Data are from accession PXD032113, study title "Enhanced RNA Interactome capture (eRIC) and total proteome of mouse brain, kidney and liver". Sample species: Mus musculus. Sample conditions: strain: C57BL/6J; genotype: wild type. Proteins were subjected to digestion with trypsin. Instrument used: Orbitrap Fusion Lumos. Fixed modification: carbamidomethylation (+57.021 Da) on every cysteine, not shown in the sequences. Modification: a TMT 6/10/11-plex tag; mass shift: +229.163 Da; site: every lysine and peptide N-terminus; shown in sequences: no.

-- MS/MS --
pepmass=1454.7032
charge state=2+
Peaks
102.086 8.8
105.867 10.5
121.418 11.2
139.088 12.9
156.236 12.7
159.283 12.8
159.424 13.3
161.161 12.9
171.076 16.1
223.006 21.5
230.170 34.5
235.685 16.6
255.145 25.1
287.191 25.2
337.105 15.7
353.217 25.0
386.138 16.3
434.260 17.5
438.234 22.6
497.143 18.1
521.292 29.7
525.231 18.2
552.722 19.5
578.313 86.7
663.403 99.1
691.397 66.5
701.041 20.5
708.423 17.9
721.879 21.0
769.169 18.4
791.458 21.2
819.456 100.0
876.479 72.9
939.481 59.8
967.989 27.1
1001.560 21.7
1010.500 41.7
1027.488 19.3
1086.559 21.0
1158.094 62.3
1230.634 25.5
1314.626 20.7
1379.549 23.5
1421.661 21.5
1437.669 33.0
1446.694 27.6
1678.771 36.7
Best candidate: GFSGLQGPP[Oxidation]GSPGSP[Oxidation]GEQGPSGASGPAGPR (25%); GFSGLQGPP[Oxidation]GSP[Oxidation]GSPGEQGPSGASGPAGPR (10%)
Matched peaks, taking the likeliest candidate: y(12) (1010.500); y(16) (1437.669); y(19) (1678.771); b(1) (287.191); b(2) (434.260); b(3) (521.292); b(4) (578.313); b(5) (691.397); b(6) (819.456); b(7) (876.479); b(11) (1230.634); y(2)-NH3 (255.145); a(5) (663.403); a(6) (791.458); internal P[Oxidation]G (171.076); whole tag (230.170)